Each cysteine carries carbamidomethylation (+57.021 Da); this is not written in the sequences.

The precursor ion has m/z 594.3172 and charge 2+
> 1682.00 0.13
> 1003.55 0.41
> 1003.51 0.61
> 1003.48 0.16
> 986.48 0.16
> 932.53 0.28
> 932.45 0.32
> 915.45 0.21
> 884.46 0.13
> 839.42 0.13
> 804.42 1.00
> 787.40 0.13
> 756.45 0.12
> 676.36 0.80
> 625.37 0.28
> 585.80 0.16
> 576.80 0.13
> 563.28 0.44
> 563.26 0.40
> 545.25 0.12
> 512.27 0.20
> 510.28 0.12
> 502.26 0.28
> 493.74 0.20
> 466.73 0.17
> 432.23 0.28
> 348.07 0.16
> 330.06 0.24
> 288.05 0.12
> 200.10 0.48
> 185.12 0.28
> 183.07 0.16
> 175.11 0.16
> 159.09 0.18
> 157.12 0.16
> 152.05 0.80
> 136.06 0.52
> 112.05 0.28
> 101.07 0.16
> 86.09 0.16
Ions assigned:
| m/z | ion |
|---|---|
| 432.23 | y3 |
| 563.26 | y4 |
| 676.36 | y5 |
| 804.42 | y6 |
| 932.45 | y7 |
| 466.73 | y7 2+ |
| 1003.51 | y8 |
| 502.26 | y8 2+ |
| 512.27 | b5 |
| 625.37 | b6 |
| 884.46 | b8 |
| 545.25 | y4-H2O |
| 915.45 | y7-NH3 |
| 986.48 | y8-NH3 |
| 493.74 | y8-NH3 2+ |
| 585.80 | precursor-NH3 2+ |
| 200.10 | int(AQ) |
Putative peptide: ALAQQLMQER
Estimated probability: 0.99
Modified residues: none
Intensity explained: 52%
Cleavages seen: 7 of 9
Protein match: N-acetylneuraminate lyase (nanA, P0A6L5)
Location: 287-296
Protein's organism: Escherichia coli

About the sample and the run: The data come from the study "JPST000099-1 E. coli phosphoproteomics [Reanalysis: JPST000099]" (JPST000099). The origin of the sample is Escherichia coli. Recorded for this sample: extract: phosphopeptide enrichment. The peptides come from proteins digested with trypsin. Note that the instrument was TripleTOF 5600.